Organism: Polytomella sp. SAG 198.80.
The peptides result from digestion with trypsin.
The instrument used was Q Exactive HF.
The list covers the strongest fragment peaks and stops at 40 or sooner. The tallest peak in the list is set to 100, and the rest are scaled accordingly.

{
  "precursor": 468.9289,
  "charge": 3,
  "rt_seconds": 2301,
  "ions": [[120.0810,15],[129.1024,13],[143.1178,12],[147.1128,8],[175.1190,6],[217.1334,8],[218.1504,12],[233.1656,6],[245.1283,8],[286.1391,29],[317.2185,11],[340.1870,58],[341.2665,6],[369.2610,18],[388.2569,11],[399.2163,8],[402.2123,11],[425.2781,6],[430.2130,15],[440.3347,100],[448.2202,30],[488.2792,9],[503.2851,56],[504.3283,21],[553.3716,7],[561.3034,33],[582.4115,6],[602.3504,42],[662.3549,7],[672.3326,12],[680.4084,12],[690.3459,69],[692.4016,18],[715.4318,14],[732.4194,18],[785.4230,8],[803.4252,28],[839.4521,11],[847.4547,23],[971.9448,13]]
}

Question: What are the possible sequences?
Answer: KGFDLELVDAVAK (very high)

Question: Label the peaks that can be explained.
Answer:
* 147.1128 = y1
* 218.1504 = y2
* 317.2185 = y3
* 388.2569 = y4
* 503.2851 = y5
* 602.3504 = y6
* 715.4318 = y7
* 448.2202 = b4
* 561.3034 = b5
* 690.3459 = b6
* 803.4252 = b7
* 129.1024 = y1-H2O
* 430.2130 = b4-H2O
* 672.3326 = b6-H2O
* 785.4230 = b7-H2O
* 662.3549 = a6
* 286.1391 = int VDA
* 120.0810 = Imm-F

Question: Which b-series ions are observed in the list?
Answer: b4, b5, b6 and b7.

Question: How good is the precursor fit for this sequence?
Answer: Compared with the calculated m/z (468.9293), the error amounts to -0.8 ppm.

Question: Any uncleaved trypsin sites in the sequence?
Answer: The sequence shows 1: after K1.

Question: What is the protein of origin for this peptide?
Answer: Imidazole glycerol phosphate synthase hisHF (PPAR00522_LOCUS16268, A0A7S0V8H8, Polytomella parva), residues 507 to 519.